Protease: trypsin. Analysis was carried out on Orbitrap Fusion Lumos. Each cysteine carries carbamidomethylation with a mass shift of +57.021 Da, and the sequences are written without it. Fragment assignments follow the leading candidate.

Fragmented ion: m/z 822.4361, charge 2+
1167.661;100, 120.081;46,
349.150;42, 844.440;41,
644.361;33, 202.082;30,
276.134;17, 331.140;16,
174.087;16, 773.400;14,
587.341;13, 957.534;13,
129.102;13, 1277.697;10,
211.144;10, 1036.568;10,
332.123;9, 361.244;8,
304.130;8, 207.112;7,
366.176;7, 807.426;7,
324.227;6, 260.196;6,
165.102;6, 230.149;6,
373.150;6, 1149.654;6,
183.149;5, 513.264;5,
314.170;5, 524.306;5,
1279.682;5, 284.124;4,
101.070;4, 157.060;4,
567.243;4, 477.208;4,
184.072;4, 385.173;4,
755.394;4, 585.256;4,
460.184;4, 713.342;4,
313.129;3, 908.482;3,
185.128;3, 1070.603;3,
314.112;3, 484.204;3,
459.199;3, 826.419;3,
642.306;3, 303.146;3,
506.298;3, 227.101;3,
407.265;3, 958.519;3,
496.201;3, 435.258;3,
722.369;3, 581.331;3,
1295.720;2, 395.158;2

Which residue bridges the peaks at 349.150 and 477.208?
The spacing of 128.058 matches glutamine (Q), whose residue mass is 128.059.

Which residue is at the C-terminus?
Leucine or isoleucine (L/I).

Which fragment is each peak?
260.196 [y(2)], 361.244 [y(3)], 587.341 [y(5)], 644.361 [y(6)], 773.400 [y(7)], 844.440 [y(8)], 1070.603 [y(10)], 1167.661 [y(11)], 1295.720 [y(12)], 202.082 [b(2)], 349.150 [b(3)], 477.208 [b(4)], 755.394 [y(7)-H2O], 1149.654 [y(11)-H2O], 1277.697 [y(12)-H2O], 184.072 [b(2)-H2O], 331.140 [b(3)-H2O], 332.123 [b(3)-NH3], 459.199 [b(4)-H2O], 460.184 [b(4)-NH3], 174.087 [a(2)], 183.149 [PL-CO internal], 185.128 [IA internal], 211.144 [PL internal], 227.101 [PE internal], 230.149 [TK internal], 276.134 [FQ internal], 284.124 [EGP internal], 314.170 [IAE internal], 324.227 [PLI internal], 385.173 [GPET internal], 524.306 [PLIAE internal], 581.331 [PLIAEG internal], 101.070 [immonium Q], 120.081 [immonium F]

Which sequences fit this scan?
NSFQPLIAEGPETKI 0.99

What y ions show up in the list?
y2, y3, y5, y6, y7, y8, y10, y11 and y12.